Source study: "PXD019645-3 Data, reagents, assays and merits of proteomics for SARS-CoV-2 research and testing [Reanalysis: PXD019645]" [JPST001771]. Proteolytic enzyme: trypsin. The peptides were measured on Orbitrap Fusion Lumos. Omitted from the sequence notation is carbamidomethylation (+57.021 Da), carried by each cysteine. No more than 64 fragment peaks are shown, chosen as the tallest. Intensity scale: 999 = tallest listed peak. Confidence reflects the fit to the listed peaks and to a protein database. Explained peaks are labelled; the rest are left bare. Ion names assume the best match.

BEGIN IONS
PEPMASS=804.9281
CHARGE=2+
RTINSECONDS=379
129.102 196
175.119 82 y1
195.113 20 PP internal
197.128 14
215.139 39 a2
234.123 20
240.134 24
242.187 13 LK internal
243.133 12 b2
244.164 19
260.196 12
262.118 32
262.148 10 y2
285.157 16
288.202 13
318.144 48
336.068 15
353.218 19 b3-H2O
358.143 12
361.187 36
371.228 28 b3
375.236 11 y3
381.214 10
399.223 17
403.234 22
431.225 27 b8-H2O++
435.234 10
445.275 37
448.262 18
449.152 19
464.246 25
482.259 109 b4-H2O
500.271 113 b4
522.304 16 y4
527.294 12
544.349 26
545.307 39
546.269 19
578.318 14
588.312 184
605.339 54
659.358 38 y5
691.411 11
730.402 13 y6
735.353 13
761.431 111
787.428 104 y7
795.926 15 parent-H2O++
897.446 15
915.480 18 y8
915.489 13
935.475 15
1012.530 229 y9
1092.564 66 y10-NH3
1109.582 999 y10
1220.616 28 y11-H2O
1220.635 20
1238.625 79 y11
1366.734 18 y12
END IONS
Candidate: ELKEPPQGAHFLSR
Conf.: 99%
Also possible: -
Monoisotopic mass: 1607.8420 Da; Backbone bonds with an ion: 12 of 13; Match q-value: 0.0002; Observed mass: 1607.842 Da; Residues whose order the peaks leave open: E1-L2